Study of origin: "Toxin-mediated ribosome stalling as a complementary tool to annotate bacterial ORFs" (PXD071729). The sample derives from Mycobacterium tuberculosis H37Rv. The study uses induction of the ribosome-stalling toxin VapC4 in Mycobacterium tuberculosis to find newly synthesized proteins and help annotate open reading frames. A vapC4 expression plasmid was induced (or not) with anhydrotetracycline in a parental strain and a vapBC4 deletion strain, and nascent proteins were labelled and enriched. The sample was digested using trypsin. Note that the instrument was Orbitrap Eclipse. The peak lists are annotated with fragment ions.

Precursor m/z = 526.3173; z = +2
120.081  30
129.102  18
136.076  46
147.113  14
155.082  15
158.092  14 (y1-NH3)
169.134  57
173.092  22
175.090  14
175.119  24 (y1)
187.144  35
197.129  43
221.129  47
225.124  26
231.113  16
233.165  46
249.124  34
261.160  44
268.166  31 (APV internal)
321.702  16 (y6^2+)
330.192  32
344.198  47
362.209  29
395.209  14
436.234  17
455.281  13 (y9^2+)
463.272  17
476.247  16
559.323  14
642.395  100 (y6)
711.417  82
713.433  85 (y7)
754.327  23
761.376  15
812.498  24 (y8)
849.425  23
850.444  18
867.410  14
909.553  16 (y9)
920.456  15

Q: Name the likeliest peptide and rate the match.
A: AAPVAPVLSAR - almost certain, 99%

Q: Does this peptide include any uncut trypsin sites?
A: It has none.